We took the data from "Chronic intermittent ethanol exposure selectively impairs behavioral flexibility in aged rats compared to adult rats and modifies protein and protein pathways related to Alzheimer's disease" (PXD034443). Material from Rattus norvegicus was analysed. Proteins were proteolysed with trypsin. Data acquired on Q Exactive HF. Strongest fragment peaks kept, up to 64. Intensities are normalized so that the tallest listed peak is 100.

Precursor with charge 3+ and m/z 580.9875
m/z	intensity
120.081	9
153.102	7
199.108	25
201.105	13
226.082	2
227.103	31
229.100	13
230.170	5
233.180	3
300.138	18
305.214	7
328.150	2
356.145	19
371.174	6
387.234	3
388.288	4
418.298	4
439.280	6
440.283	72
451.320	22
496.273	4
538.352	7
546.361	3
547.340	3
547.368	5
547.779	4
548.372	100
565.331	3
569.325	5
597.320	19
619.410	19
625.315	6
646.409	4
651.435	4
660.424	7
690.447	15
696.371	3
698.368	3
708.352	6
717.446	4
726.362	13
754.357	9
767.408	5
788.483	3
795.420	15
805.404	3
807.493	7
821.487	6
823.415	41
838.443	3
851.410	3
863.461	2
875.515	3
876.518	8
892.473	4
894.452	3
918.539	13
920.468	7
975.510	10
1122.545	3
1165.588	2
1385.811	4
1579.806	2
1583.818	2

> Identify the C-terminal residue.
The residue is lysine (K).

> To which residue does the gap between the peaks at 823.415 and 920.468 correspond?
Delta = 97.053; match: proline (P) (residue mass 97.053).

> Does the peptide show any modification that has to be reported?
Yes, it bears a TMTpro tag on the N-terminus and a TMTpro tag on K10.

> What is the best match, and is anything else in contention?
[+304.2071]-PEEYPMAAPK[+304.2071]
P(correct): 99%

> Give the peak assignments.
451.32  y1+
548.37  y2+
619.41  y3+
690.45  y4+
821.49  y5+
918.54  y6+
823.42  b4+
920.47  b5+
1122.55  b7+
805.40  b4-H2O+
795.42  a4+
892.47  a5+
300.14  internal PMA
371.17  internal PMAA
305.21  whole tag

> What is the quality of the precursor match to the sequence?
The calculated m/z comes out at 580.9877, for an error of -0.4 ppm.